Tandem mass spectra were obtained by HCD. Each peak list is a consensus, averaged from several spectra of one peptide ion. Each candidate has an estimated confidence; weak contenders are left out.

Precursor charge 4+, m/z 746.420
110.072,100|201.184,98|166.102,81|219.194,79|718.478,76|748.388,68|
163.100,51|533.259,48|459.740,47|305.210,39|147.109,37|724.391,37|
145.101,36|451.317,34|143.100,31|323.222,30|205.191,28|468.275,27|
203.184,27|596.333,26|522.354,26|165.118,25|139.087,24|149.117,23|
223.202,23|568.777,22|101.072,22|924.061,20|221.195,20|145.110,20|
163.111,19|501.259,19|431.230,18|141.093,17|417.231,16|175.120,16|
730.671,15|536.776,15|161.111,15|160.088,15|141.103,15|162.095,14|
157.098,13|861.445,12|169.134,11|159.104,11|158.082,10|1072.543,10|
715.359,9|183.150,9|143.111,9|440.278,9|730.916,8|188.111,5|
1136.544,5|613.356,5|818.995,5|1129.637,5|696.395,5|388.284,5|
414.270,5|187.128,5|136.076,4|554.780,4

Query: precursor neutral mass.
The expression (m/z − 1.00728) × 4 evaluates to 2981.651 Da.

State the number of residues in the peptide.
18 amino acid residues.

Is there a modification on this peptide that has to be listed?
Affirmative: an iTRAQ 8-plex tag on the N-terminus, oxidation on M6, an iTRAQ 8-plex tag on K14 and an iTRAQ 8-plex tag on K18.

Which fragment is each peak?
immonium Q = 101.072; immonium H = 110.072; immonium Y = 136.076; whole tag = 305.210; b4++ = 431.230; a1 = 440.278; y1 = 451.317; b5++ = 459.740; b1 = 468.275; y2 = 522.354; b6++ = 533.259; b7++ = 568.777; b2 = 596.333; a3 = 696.395; b10-H2O++ = 715.359; y4 = 718.478; b3 = 724.391; y9++ = 818.995; b4 = 861.445; y11++ = 924.061; b7-CH4SO = 1072.543; b7 = 1136.544

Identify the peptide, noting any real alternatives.
(+304.21)-YQQHGM(+15.99)APLTQEQK(+304.21)PVAK(+304.21)
Chance of being right: 99%

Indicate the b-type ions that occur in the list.
b1, b2, b3, b4, b5, b6 and b7.

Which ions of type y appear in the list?
y1, y2, y4, y9 and y11.

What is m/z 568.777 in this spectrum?
Assignment for m/z 568.777: b7++, i.e. the first 7 residues (YQQHGMA), charge 2+.